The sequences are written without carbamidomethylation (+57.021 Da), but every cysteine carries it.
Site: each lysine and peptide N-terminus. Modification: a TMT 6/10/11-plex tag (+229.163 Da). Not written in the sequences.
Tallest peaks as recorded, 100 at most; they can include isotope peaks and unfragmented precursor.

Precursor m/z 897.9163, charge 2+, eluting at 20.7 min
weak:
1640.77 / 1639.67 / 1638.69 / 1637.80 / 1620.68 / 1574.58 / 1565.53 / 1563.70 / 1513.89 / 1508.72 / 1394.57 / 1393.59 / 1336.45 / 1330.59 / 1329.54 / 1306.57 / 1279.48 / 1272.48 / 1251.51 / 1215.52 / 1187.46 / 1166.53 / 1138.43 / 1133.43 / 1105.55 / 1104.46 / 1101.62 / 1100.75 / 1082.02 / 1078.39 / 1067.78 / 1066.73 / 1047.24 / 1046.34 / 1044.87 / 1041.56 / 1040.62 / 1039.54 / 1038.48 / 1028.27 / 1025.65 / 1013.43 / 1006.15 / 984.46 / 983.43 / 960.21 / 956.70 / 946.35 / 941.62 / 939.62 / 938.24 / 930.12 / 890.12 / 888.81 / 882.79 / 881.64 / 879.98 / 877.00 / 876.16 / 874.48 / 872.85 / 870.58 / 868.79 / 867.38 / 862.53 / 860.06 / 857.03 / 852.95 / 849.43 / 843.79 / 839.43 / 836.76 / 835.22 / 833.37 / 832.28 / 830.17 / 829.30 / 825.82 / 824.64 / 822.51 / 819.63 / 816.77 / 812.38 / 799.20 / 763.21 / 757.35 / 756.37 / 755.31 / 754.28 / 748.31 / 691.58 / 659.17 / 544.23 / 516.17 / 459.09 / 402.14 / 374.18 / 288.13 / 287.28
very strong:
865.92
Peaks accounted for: 402.14 b2, 1251.51 b11, 888.81 parent-18(2+)
Candidate sequences:
1. GDGGP[+15.9949]P[+15.9949]GM[+15.9949]TGFP[+15.9949]GAAGR: very low
Neutral mass: 1793.818 Da

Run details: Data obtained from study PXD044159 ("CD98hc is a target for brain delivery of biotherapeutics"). Species of origin: Homo sapiens. Protein cleavage by trypsin. Recorded with CID fragmentation (instrument: Orbitrap Fusion). Low-resolution MS/MS; allow 0.5 m/z on fragment masses.